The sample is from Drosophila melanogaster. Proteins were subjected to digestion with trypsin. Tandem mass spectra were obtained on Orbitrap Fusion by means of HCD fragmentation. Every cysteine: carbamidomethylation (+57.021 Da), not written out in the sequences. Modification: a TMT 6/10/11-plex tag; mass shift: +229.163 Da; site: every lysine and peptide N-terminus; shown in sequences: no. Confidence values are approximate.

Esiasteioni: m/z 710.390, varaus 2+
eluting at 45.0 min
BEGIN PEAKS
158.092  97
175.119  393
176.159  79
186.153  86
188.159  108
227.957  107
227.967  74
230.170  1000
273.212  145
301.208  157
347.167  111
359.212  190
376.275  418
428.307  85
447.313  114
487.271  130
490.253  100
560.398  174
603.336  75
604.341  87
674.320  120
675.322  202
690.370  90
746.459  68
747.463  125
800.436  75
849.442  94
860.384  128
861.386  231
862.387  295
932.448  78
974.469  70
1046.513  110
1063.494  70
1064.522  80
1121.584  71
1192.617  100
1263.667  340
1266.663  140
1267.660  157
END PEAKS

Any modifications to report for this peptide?
No modification to report.

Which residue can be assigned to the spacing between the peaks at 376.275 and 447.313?
The step is 71.038; alanine (A) has residue mass 71.037 and matches it.

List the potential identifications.
AEEDADLAK
Certainty: 0.99

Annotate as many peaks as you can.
[(230.170, "cleaved tag"), (273.212, "a(1)"), (301.208, "b(1)"), (376.275, "y(1)"), (447.313, "y(2)"), (560.398, "y(3)"), (674.320, "b(4)"), (746.459, "y(5)"), (860.384, "b(6)")]

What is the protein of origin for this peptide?
Myosin heavy chain, non-muscle (zip, Q99323), residues 1464 to 1472 (not unique: other genes encoding it, 1).